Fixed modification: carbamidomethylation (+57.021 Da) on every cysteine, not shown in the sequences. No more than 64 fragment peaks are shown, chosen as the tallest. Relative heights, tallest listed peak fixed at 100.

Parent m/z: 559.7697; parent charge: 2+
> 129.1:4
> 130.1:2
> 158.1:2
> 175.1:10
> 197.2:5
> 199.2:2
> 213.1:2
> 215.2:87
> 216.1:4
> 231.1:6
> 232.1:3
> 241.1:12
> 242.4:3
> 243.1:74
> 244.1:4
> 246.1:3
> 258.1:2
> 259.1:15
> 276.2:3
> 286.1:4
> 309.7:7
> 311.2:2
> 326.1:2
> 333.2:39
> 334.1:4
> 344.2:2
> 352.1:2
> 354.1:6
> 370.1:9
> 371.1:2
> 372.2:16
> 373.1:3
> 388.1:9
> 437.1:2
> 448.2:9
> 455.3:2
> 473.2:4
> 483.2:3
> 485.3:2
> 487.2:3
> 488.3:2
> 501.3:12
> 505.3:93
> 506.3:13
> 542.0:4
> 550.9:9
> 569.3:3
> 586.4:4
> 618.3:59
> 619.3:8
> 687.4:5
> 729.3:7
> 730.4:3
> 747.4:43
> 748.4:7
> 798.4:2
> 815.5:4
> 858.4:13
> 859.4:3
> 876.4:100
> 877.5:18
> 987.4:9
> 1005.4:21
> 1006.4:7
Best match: IEEELGDSAR
Confidence: very strong, 99%
Monoisotopic mass: 1117.5251 Da | Mass error: -0.3 ppm | Bonds covered: 9 of 9 | Precursor neutral mass: 1117.525 Da | Residues the ladder does not order: none
Explained peaks:
ion	m/z
y1-NH3	158.1
y1	175.1
a2	215.2
b2	243.1
y2	246.1
y6 2+	309.7
y3	333.2
a3	344.2
b3-H2O	354.1
b3	372.2
b3 iso1	373.1
y4	448.2
a4	473.2
b4-H2O	483.2
y5-H2O	487.2
b4	501.3
y5	505.3
y5 iso1	506.3
precursor-H2O 2+	550.9
y6	618.3
y6 iso1	619.3
y7-H2O	729.3
y7	747.4
y7 iso1	748.4
y8-H2O	858.4
y8	876.4
y8 iso1	877.5
y9-H2O	987.4
y9	1005.4
y9 iso1	1006.4

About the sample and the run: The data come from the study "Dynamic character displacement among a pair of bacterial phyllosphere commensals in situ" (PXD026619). Species in the dataset: Rhizobium sp. Leaf68 and Sphingomonas sp. Leaf257. The proteins underwent trypsin digestion. Recorded with HCD fragmentation (instrument: Orbitrap Fusion). Fragments were measured at unit resolution, so match them within 0.5 m/z.